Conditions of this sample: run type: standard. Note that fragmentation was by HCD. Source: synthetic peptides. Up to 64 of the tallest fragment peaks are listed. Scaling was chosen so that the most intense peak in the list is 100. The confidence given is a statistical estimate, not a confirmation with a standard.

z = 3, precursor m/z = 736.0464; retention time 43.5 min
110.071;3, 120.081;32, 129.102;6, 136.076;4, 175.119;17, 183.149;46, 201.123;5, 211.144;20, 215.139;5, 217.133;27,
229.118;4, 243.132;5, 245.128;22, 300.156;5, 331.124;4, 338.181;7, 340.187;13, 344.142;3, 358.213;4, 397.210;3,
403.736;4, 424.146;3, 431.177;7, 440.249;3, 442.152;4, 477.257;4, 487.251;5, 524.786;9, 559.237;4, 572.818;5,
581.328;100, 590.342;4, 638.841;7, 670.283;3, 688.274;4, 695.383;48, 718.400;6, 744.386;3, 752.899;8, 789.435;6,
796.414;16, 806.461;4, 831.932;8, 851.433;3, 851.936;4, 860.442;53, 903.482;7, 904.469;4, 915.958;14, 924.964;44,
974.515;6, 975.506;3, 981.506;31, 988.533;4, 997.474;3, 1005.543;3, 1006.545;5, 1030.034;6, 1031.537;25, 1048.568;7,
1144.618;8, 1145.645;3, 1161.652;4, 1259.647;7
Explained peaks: {"y1 +R": 175.119, "y2 +Y": 338.181, "y6": 806.461, "y6++": 403.736, "y9 +GAN": 1048.568, "y9++": 524.786, "y10 +I": 1161.652, "y10++": 581.328, "y11++ +D": 638.841, "y12++ +L": 695.383, "y13++ +D": 752.899, "y14++ +S": 796.414, "y15++ +A": 831.932, "y16++ +G": 860.442, "y17++ +E": 924.964, "y18++ +L": 981.506, "y19++ +P": 1030.034, "b2 +FP": 245.128, "b3 +L": 358.213, "b4 +E": 487.251, "y3-NH3": 477.257, "y4-NH3": 590.342, "y5-NH3": 718.400, "y6-NH3": 789.435, "y7-NH3": 903.482, "y8-NH3": 974.515, "y9-NH3": 1031.537, "y10-NH3": 1144.618, "y10-NH3++": 572.818, "y11-NH3": 1259.647, "y13-NH3++": 744.386, "y16-H2O++": 851.433, "y16-NH3++": 851.936, "y17-H2O++": 915.958, "a2": 217.133, "internal PL-CO": 183.149, "internal DL-CO": 201.123, "internal PL": 211.144, "internal LE-CO": 215.139, "internal DL": 229.118, "internal LE": 243.132, "internal LEG": 300.156, "internal GASD": 331.124, "internal PLE": 340.187, "internal PLEG": 397.210, "internal SDLD": 431.177, "imm(F)": 120.081, "imm(Y)": 136.076}
Top hit: FPLEGASDLDIGANAQLRYR
Estimated confidence: 99%
Close rivals: nothing close
Elemental formula: C97H152N28O31 | Precursor error: -0.2 ppm | Cleavages seen: 14 of 19 | Observed mass: 2205.117 Da | Residues the ladder does not order: G12-N14, A15-R18